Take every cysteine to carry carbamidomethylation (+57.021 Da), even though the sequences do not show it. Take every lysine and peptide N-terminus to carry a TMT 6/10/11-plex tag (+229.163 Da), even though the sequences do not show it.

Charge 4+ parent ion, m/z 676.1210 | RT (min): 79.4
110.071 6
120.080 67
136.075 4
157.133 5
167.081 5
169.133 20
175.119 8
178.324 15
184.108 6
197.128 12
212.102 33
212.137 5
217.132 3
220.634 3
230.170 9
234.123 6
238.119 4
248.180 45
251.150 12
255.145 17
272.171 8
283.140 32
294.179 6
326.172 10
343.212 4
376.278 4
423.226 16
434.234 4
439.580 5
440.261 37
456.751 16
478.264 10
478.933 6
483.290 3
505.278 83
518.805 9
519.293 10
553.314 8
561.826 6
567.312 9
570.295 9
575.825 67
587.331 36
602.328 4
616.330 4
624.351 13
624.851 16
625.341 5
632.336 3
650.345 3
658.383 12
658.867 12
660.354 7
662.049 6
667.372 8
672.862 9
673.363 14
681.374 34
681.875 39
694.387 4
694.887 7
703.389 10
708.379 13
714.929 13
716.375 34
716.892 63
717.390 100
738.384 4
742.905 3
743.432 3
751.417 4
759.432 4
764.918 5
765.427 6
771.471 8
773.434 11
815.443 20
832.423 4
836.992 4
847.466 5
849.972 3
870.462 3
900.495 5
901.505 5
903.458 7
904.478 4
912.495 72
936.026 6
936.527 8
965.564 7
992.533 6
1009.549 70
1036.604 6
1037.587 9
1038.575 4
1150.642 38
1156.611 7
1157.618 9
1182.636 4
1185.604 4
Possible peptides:
- LHLSGIDANPNALFPPVEFPAPR: near certain, 99%
Modifications: only the fixed ones
Molecular formula: C123[13C]4H194N31[15N]O33
Precursor mass error: -1.5 ppm
Intensity explained: 76%
Cleavages seen: 16 of 22
Protein match: Fatty acid synthase (FASN, P49327)
Protein's organism: Homo sapiens
Precursor neutral mass: 2700.455 Da
Residues the ladder does not order: L1-D7
Fragment annotation: 717.39 [b12++ 13C]; 505.28 [y9++]; 912.50 [y8+]; 1009.55 [y9+]; 120.08 [immonium F]; 575.83 [b9++]; 716.89 [b12++]; 681.88 [b11++ 13C]; 1150.64 [b9+]; 440.26 [y4+]; 587.33 [y5+]; 681.37 [b11++]; 716.38 [y6+]; 212.10 [internal-NP]; 283.14 [internal-ANP]; 815.44 [y7+]; 169.13 [internal-PV-CO]; 255.15 [y2-NH3+]; 456.75 [y8++]; 423.23 [internal-PPVE]; 624.85 [b10++ 13C]; 673.36 [b11-NH3++ 13C]; 624.35 [b10++]; 708.38 [b12-NH3++]; 251.15 [internal-HL]; 197.13 [internal-PV]; 773.43 [b13++]; 326.17 [internal-PVE]; 567.31 [b9-NH3++]; 518.81 [b8++]; 672.86 [b11-NH3++]; 230.17 [cleaved tag]; 570.30 [internal-PPVEF]; 1157.62 [y10+ 13C]; 175.12 [y1+]; 272.17 [y2+]; 965.56 [b7+]; 1156.61 [y10+]; 1036.60 [b8+]; 110.07 [immonium H]; 184.11 [internal-NP-CO]; 294.18 [internal-PPV]; 764.92 [b13-NH3++]; 343.21 [y3+]; 483.29 [b7++]; 220.63 [y4++]

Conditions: The sample analysed here came from Homo sapiens. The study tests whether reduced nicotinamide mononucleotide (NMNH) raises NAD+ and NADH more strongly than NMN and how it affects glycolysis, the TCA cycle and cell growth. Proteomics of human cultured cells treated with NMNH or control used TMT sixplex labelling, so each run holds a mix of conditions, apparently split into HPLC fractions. Enzymatic digestion was performed using trypsin. Instrument used: Orbitrap Fusion Lumos. Fragmentation used: HCD.